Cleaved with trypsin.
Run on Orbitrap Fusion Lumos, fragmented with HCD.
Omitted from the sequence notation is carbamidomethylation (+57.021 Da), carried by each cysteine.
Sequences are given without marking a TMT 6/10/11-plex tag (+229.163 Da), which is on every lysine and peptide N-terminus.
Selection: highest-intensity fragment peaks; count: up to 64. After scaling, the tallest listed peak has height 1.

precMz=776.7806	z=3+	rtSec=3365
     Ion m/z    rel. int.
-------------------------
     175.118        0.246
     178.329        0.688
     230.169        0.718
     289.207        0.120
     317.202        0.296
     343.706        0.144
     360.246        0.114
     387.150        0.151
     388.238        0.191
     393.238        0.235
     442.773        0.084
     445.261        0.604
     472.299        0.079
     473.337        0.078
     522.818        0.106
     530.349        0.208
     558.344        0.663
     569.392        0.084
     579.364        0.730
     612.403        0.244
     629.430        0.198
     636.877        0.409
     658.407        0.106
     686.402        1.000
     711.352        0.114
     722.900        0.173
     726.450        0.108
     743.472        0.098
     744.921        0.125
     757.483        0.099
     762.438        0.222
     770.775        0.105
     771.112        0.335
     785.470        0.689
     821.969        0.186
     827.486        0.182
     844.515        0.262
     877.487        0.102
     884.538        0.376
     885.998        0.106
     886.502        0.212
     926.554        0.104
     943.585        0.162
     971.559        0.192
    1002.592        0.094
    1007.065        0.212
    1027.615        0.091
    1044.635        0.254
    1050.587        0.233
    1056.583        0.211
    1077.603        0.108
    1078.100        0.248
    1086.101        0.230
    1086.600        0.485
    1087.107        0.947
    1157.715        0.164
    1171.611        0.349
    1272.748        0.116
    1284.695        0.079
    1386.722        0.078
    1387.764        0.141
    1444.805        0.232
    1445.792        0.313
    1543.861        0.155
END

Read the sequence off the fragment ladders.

Given a precursor m/z of 776.7806 and a charge of 3+, the neutral mass equals 2327.320 Da.

y series, reading in from the C-terminus, initial value water plus a proton (19.018):
y1 175.118: +156.100 = R
y3 629.430: +454.312 = maybe K(+229.16) + P; order not shown
y4 743.472: +114.042 = N
y5 844.515: +101.043 = T
y6 943.585: +99.070 = V
y7 1044.635: +101.050 = T
y8 1157.715: +113.080 = L/I
y9 1272.748: +115.033 = D
y10 1387.764: +115.016 = D
y11 1444.805: +57.041 = G
y12 1543.861: +99.056 = V
Step from the last y ion to MH+: 784.47 = residues left unassigned

b series (read from the N-terminus; start 1.007, a proton):
b1 317.202: +316.195 = S with the terminal +229.16
b2 388.238: +71.036 = A
b3 445.261: +57.023 = G
b4 558.344: +113.083 = L/I
b5 686.402: +128.058 = Q
b6 785.470: +99.068 = V
b7 884.538: +99.068 = V
b9 1056.583: +172.045 = maybe D + G; order not shown
b10 1171.611: +115.028 = D
b11 1284.695: +113.084 = L/I

Combined: SAGLQVVGDDLTVTN{454.312}R. These steps give only the mass of each gap. L stands for leucine or isoleucine, which have the same mass.

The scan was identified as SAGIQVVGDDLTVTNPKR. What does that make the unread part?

Gap 454.312 -> PK[+229.1629] (454.311)
Total: 2327.321 Da calculated, 2327.320 Da from the precursor.

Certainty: 0.99
Identified fragments: 175.12 -> y1 | 230.17 -> tag ion | 289.21 -> a1 | 317.20 -> b1 | 360.25 -> a2 | 387.15 -> internal VGDD | 388.24 -> b2 | 445.26 -> b3 | 472.30 -> y6++ | 522.82 -> y7++ | 530.35 -> a4 | 558.34 -> b4 | 579.36 -> y8++ | 612.40 -> y3-NH3 | 629.43 -> y3 | 636.88 -> y9++ | 658.41 -> a5 | 686.40 -> b5 | 722.90 -> y11++ | 726.45 -> y4-NH3 | 743.47 -> y4 | 770.78 -> precursor-H2O+++ | 771.11 -> precursor-NH3+++ | 785.47 -> b6 | 821.97 -> y13++ | 827.49 -> y5-NH3 | 844.52 -> y5 | 877.49 -> y14-NH3++ | 884.54 -> b7 | 886.00 -> y14++ | 886.50 -> y14++ 13C | 926.55 -> y6-NH3 | 943.59 -> y6 | 1027.62 -> y7-NH3 | 1044.64 -> y7 | 1056.58 -> b9 | 1077.60 -> b17++ | 1078.10 -> b17++ 13C | 1157.72 -> y8 | 1171.61 -> b10 | 1272.75 -> y9 | 1284.70 -> b11 | 1387.76 -> y10 | 1444.81 -> y11 | 1543.86 -> y12